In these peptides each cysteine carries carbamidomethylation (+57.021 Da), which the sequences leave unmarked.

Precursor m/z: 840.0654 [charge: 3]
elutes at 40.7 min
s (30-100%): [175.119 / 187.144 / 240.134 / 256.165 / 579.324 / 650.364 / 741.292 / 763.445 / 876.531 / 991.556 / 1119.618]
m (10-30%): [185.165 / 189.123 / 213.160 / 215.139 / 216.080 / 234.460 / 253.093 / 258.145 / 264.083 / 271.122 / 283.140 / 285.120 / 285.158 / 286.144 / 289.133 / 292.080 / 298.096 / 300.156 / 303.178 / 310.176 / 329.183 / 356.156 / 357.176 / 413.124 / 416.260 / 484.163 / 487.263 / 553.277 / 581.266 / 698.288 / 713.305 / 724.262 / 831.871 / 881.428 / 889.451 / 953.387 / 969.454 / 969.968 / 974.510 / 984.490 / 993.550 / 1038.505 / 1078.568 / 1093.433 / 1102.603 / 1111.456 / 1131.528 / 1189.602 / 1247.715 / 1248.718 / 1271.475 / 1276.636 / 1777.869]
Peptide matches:
1. [Carbamyl]-TIADHCPDSACKQDLLAYLQR: 99%
Mods: carbamylation on the N-terminus; Elemental formula: C105H168N32O36S2; Taxon: Homo sapiens; Residues whose order the peaks leave open: T1-I2, D4-H5, P7-D8, S9-A10
Fragment assignments: {"y(1)+ +R": 175.119, "y(2)+ +Q": 303.178, "y(3)+ +L": 416.260, "y(4)+ +Y": 579.324, "y(5)+ +A": 650.364, "y(6)+ +L": 763.445, "y(7)+ +L": 876.531, "y(8)+ +D": 991.556, "y(9)+ +Q": 1119.618, "y(10)+ +K": 1247.715, "y(15)+": 1777.869, "y(15)++": 889.451, "y(16)++ +C": 969.454, "b(2)+ +[Carbamyl]-TI": 258.145, "b(3)+ +A": 329.183, "b(5)+ +DH": 581.266, "b(6)+ +C": 741.292, "b(8)+ +PD": 953.387, "b(10)+ +SA": 1111.456, "b(11)+ +C": 1271.475, "y(9)-NH3+": 1102.603, "b(2)-H2O+": 240.134, "b(10)-H2O+": 1093.433, "a(5)+": 553.277, "a(6)+": 713.305, "DH internal": 253.093, "CK internal": 289.133, "HC internal": 298.096, "IAD internal": 300.156, "QDL internal": 357.176, "DHC internal": 413.124, "ADHC internal": 484.163, "y(10)+ M+1": 1248.718}

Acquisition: Source species: Homo sapiens. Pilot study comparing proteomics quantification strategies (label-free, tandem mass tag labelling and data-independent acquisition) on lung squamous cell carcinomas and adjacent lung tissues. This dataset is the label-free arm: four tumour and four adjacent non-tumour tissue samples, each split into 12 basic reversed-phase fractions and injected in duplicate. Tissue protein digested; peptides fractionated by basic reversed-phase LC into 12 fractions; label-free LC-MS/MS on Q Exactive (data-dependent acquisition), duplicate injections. Recorded for this sample: material: lung tissue; clinical group: lung squamous cell carcinoma tumor; method: label-free LC-MS/MS, Q Exactive, basic reversed-phase fractionation; fraction: bRPLC fraction 12. enzyme=trypsin. Tandem mass spectra were obtained by HCD.